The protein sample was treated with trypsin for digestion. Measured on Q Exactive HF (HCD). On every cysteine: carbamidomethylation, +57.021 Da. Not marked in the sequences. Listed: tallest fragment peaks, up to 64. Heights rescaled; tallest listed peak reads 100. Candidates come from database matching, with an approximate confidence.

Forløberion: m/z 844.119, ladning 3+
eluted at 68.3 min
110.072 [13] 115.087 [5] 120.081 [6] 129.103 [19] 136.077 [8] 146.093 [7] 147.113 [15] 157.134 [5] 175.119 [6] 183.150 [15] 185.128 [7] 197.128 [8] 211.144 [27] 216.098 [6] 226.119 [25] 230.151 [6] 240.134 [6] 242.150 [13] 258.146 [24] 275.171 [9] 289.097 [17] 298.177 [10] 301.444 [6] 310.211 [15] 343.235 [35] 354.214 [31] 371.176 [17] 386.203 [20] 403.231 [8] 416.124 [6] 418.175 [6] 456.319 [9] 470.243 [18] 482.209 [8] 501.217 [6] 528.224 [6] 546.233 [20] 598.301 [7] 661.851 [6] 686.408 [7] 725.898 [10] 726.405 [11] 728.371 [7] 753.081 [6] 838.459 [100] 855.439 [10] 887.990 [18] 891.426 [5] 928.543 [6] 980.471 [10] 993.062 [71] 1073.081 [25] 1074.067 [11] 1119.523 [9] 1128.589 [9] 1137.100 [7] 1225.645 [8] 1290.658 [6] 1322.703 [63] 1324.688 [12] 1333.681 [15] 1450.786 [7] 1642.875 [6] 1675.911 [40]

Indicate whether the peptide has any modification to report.
The answer is no.

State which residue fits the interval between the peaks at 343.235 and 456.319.
The residue matching the gap of 113.084 is leucine or isoleucine (L/I), residue mass 113.084.

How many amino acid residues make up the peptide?
22 residues in total.

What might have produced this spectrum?
SGIQCPIVPQKPYNYVTELPVK
ID confidence: 99%

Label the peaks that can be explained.
129.103	y1-18
136.077	immonium Y
147.113	y1
183.150	internal PI-28
197.128	internal VP
211.144	internal PI
226.119	internal PQ
230.151	a3
240.134	b3-18
242.150	internal IQ
258.146	b3
289.097	internal QC
310.211	internal PIV
343.235	y3
354.214	internal PQK
371.176	internal CPI
386.203	b4
456.319	y4
470.243	internal CPIV
528.224	b5-18
546.233	b5
661.851	y11^2+
686.408	y6
725.898	y12^2+
726.405	y12^2+ iso1
728.371	internal PQKPYN
838.459	y14^2+
855.439	b8
887.990	y15^2+
993.062	y17^2+
1073.081	y18^2+
1128.589	y19-17^2+
1137.100	y19^2+
1225.645	y10
1322.703	y11
1450.786	y12
1675.911	y14

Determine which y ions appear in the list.
y1, y3, y4, y6, y10, y11, y12, y14, y15, y17, y18 and y19.

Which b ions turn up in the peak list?
b3, b4, b5 and b8.

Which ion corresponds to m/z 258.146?
The signal at m/z 258.146 is annotated b3: the first 3 residues (SGI), charge 1+.

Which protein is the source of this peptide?
NPC intracellular cholesterol transporter 2 (npc2, Q9DGJ3), residues 95 to 116; it is shared, with other genes numbering 1.